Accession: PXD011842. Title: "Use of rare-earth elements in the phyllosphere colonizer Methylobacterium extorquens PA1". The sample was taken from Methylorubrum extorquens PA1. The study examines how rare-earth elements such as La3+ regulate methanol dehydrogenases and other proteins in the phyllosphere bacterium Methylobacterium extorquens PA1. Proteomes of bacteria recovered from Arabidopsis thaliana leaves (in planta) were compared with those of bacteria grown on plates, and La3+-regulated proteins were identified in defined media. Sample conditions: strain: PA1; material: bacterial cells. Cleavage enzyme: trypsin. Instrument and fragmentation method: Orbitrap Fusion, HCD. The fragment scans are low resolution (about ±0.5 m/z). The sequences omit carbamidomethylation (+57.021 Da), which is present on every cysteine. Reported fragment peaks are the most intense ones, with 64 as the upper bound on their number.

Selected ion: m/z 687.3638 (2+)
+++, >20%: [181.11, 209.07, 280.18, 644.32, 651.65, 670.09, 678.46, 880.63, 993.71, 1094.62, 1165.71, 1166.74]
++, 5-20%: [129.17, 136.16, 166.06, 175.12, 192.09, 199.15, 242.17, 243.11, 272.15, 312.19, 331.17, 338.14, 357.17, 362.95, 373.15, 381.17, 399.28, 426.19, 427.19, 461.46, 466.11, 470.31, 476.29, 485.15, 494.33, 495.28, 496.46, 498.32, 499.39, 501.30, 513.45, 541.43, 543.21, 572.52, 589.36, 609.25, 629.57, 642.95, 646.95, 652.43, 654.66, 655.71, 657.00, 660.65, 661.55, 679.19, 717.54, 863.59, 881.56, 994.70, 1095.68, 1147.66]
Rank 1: AHATLYQTALER (prob. 0.99)
Chemical formula: C60H96N18O19; Monoisotopic mass: 1372.7099 Da; Precursor error: +2.3 ppm; Matched intensity: 54%; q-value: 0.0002; Source protein: Alpha/beta hydrolase (KEC54_00270, A0AAX3WH99); Location: 123-134; Protein's organism: Methylorubrum extorquens; Residues the ladder does not order: A1-H2, T8-E11
Fragment assignments:
y1 175.12
y5 589.36
y6 717.54
y7 880.63
y8 993.71
y9 1094.62
y10 1165.71
b2 209.07
b3 280.18
b4 381.17
b5 494.33
y3-H2O 399.28
y5-NH3 572.52
y10-H2O 1147.66
b5-H2O 476.29
a2 181.11
precursor-H2O^2 678.46
precursor-NH3^2 679.19
imm. Y 136.16
y7 13C 881.56
y8 13C 994.70
y9 13C 1095.68
y10 13C 1166.74